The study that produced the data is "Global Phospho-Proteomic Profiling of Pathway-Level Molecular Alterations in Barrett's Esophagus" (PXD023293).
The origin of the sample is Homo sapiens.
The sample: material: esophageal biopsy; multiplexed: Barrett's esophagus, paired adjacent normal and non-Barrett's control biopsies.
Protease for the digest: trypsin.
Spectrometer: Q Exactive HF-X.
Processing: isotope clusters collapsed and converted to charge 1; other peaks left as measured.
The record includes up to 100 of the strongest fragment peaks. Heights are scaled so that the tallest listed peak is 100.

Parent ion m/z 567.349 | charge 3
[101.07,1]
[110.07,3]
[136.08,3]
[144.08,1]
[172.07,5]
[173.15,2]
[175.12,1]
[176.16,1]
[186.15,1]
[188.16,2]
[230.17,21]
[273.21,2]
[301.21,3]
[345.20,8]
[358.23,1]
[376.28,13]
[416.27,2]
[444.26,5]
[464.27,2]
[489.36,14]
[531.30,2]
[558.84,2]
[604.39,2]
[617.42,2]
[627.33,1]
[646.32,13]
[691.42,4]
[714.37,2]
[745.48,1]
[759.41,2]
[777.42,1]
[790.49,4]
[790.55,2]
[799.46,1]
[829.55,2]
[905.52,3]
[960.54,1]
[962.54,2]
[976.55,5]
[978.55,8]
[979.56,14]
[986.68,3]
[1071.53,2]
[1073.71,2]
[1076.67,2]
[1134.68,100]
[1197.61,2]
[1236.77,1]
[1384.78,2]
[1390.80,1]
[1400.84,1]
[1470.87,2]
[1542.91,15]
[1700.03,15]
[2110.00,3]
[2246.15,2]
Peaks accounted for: y1 +K[+229.1629] at 376.28 | y3 +GK[+229.1629] at 790.55 | y5 +PV at 986.68 | y6 +S at 1073.71 | y7 +Y at 1236.77 | b1 +[+229.1629]-A at 301.21 | b2 +Y at 464.27 | b3 +Y at 627.33 | b4 +S at 714.37 | y8-H2O 2+ at 691.42 | a1 at 273.21 | prec at 1700.03 | imm. Y at 136.08 | intact tag at 230.17
First choice: [+229.1629]-AYYSPVGK[+229.1629]K[+229.1629]
How sure: high
Alternative assignments: n/a
Modifications: a TMT 6/10/11-plex tag on the N-terminus, a TMT 6/10/11-plex tag on K8 and a TMT 6/10/11-plex tag on K9
Formula: C72[13C]12H133N14[15N]3O19
Calculated mass: 1699.0277 Da
Share of listed intensity explained: 24%
Bond coverage: 6 of 8
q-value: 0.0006
Protein match: Disintegrin and metalloproteinase domain-containing protein 17 (ADAM17, P78536)
Organism: Homo sapiens
Order not fixed by the main ion series: P5-V6, G7-K8